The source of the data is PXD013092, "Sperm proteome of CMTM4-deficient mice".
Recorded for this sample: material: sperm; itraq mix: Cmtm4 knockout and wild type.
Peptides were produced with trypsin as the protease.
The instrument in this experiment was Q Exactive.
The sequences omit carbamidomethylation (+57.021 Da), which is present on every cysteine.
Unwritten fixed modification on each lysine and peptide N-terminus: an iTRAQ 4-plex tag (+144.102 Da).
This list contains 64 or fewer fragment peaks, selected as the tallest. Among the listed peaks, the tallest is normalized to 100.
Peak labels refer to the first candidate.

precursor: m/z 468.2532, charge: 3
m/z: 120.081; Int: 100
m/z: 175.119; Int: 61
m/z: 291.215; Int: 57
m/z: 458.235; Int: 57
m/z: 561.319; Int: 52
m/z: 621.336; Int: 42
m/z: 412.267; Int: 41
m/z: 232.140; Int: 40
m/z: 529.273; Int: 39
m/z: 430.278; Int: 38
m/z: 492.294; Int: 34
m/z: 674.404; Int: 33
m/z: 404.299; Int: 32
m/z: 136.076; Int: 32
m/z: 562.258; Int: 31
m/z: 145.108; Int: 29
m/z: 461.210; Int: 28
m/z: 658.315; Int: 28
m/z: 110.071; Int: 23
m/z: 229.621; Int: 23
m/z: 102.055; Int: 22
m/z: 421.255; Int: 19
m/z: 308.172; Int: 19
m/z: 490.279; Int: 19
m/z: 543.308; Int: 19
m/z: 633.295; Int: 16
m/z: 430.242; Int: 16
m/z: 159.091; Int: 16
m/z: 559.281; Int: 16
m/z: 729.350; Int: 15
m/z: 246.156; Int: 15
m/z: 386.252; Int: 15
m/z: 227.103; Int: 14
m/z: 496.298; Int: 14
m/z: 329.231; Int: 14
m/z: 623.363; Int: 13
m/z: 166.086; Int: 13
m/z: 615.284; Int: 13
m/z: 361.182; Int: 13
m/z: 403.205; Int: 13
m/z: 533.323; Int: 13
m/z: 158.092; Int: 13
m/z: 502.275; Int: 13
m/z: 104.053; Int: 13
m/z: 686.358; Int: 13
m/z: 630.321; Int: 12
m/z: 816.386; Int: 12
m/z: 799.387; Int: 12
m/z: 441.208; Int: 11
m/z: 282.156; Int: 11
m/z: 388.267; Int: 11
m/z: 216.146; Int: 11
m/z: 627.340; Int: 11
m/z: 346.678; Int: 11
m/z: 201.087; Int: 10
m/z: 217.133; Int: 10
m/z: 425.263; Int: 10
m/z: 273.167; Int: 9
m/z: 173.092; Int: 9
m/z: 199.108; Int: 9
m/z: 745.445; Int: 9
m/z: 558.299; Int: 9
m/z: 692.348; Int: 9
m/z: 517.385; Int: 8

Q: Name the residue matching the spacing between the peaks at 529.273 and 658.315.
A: Difference 129.042, in line with glutamate (E) (residue mass 129.043).

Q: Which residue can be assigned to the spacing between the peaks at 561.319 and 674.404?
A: Difference 113.085, in line with leucine or isoleucine (L/I) (residue mass 113.084).

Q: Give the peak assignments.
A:
immonium E 102.055
immonium M 104.053
cleaved tag 145.108
y1-NH3 158.092
y1 175.119
b1 216.146
y4^2 229.621
y2 232.140
b2 329.231
y3 361.182
b3-H2O 412.267
b3 430.278
y4-NH3 441.208
y4 458.235
y5 529.273
a4 533.323
b4-H2O 543.308
b4 561.319
y6 658.315
b5 674.404
y7 729.350
b6 745.445

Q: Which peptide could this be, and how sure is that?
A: ALTMLAEAPEGR
Conf.: high

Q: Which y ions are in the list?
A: y1, y2, y3, y4, y5, y6 and y7.